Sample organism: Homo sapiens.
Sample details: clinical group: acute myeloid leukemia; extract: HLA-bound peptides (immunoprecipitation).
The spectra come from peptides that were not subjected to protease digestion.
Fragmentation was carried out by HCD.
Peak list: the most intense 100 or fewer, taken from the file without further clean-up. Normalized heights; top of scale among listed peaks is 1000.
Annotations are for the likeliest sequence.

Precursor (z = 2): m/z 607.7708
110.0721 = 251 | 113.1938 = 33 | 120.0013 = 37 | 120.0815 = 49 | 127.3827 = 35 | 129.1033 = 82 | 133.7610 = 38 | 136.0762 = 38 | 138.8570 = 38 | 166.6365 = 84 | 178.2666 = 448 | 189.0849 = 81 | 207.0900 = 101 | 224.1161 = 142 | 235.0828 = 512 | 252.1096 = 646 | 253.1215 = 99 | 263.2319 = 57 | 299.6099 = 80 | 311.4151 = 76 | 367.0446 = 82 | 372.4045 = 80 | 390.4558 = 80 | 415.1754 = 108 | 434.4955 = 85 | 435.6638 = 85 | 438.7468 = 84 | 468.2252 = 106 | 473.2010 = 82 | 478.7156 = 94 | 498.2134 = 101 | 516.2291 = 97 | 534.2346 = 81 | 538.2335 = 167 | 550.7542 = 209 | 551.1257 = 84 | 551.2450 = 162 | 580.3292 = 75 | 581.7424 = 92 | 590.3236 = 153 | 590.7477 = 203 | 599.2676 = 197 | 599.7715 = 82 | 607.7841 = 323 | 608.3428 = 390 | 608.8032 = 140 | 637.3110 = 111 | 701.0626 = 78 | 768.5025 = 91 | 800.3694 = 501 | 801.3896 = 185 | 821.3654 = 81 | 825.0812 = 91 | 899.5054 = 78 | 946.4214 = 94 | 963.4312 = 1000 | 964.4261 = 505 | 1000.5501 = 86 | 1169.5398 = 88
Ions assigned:
ion	m/z
y2	253.1215
y5	637.3110
y6	800.3694
y7	963.4312
y8++	550.7542
b2	252.1096
b3	415.1754
y7-NH3	946.4214
b2-NH3	235.0828
b7-NH3++	473.2010
b8-H2O++	516.2291
a2	224.1161
precursor-NH3++	599.2676
imm. H	110.0721
imm. F	120.0815
imm. Y	136.0762
precursor-NH3++ isotope	599.7715
y7 isotope	964.4261
Best match: NHYYRNNSF
ID confidence: 0.99
Formula: C54H71N17O16
Bond coverage: 5 of 8
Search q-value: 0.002
Source protein: Poly(A)-specific ribonuclease PARN (PARN, O95453)
Precursor neutral mass: 1213.527 Da